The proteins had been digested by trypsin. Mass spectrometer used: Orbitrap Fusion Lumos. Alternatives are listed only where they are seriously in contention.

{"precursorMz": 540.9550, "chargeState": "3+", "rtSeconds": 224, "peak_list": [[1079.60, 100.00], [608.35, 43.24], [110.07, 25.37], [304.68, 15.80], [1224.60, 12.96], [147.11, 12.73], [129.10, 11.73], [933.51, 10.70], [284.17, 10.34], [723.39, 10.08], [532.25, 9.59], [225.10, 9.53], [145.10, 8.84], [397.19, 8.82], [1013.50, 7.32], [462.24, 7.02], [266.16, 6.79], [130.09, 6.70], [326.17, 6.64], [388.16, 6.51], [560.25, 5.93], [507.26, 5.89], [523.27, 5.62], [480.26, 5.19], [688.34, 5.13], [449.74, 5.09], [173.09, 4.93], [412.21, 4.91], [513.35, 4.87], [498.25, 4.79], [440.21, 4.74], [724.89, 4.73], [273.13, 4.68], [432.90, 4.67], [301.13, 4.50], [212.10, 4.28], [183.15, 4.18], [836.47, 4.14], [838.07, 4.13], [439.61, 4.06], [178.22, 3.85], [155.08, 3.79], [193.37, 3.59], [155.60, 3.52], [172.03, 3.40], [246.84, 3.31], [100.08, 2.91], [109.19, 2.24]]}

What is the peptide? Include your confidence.
ATSHYKPLDPNIHK (confidence 99%)

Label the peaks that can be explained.
147.11,y1
284.17,y2
608.35,y5
304.68,y5 2+
723.39,y6
836.47,y7
933.51,y8
724.89,y12 2+
173.09,b2
397.19,b4
560.25,b5
688.34,b6
449.74,b8 2+
1013.50,b9
507.26,b9 2+
1224.60,b11
129.10,y1-H2O
130.09,y1-NH3
266.16,y2-H2O
155.08,b2-H2O
498.25,b9-H2O 2+
145.10,a2
532.25,a5
212.10,int PN
225.10,int SH
273.13,int HY-CO
301.13,int HY
326.17,int PLD
388.16,int SHY
440.21,int LDPN
462.24,int PNIH
110.07,imm. H